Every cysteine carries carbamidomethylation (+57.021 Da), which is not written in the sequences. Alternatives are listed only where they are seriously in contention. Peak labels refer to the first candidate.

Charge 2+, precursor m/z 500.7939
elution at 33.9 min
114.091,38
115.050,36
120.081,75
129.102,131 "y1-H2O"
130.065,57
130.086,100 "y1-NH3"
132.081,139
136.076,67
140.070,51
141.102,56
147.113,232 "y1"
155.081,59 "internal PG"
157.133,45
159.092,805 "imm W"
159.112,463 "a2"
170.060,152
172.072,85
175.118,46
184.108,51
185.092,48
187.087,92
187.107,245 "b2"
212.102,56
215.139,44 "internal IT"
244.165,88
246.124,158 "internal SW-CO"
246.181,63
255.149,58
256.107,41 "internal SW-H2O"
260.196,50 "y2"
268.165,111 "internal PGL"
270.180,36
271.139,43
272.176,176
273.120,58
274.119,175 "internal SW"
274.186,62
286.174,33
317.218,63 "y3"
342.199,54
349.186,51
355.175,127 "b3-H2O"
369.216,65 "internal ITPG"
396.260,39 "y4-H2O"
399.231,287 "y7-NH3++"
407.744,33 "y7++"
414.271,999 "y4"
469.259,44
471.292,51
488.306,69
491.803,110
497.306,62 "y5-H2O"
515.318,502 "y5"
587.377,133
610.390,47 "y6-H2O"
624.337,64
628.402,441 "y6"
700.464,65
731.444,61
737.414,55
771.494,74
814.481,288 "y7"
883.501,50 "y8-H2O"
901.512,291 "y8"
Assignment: VSWITPGLK, 0.99
Calculated mass: 999.5753 Da; Precursor mass error: -2.1 ppm; Cleavages seen: 8 of 8; Protein's organism: Homo sapiens; Residues the ladder does not order: none

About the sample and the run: The sample under study is from Homo sapiens. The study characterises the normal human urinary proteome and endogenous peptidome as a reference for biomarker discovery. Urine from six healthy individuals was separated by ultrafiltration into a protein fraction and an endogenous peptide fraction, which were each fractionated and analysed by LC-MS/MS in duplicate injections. Recorded for this sample: material: urine; clinical group: healthy; extract: protein fraction (ultrafiltration retentate, digested); fraction: fraction 3-5; method: LC-MS/MS, Q Exactive. Fragmentation mode: HCD.